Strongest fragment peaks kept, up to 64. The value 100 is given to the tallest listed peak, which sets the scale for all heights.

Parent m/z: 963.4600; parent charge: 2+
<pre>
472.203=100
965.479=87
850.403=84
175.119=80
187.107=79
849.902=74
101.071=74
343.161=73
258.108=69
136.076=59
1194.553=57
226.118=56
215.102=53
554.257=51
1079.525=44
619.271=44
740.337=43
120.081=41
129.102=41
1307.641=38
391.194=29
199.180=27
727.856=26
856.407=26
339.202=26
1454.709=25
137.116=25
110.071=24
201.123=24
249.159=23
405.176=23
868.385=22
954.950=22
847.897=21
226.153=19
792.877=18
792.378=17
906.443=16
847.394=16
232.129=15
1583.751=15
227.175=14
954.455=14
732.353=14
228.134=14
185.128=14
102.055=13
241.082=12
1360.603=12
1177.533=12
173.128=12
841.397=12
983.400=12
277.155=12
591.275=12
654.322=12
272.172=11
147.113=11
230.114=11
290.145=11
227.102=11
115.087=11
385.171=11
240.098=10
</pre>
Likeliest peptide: DVQEFIDNPKWYTDR [confident]
Modifications: none; Molecular formula: C87H124N22O28; Theoretical neutral mass: 1924.8955 Da; Error: +5.1 ppm; Matched intensity: 68%; Backbone bonds with an ion: 12 of 14; Protein match: Mitochondrial chaperone BCS1 (BCS1L, Q9Y276); Taxon: Homo sapiens; Precursor neutral mass: 1924.905 Da; Stretches of unproven order: D1-V2, P9-K10
Explained peaks: 175.119: y1, 290.145: y2, 391.194: y3, 554.257: y4, 740.337: y5, 965.479: y7, 1079.525: y8, 1194.553: y9, 1307.641: y10, 654.322: y10^2+, 1454.709: y11, 727.856: y11^2+, 1583.751: y12, 792.378: y12^2+, 856.407: y13^2+, 215.102: b2, 343.161: b3, 472.203: b4, 619.271: b5, 732.353: b6, 1177.533: y9-17, 847.897: y13-17^2+, 187.107: a2, 591.275: a5, 954.455: precursor-18^2+, 226.153: internal PK, 228.134: internal VQ, 230.114: internal QE-28, 240.098: internal QE-18, 258.108: internal QE, 405.176: internal QEF, 101.071: Imm-Q, 102.055: Imm-E, 120.081: Imm-F, 136.076: Imm-Y, 792.877: y12^2+ isotope, 954.950: precursor-18^2+ isotope

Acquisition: In terms of species, the sample is from Homo sapiens. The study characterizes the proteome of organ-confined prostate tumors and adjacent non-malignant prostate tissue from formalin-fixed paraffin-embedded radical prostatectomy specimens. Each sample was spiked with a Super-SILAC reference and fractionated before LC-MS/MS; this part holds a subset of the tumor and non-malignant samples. Experimental condition: material: prostate tissue (FFPE radical prostatectomy); extract: whole cell protein extract, SAX fractionated; method: Super-SILAC spike-in reference, Q Exactive. The proteins were cleaved with trypsin. The spectra were recorded with HCD fragmentation.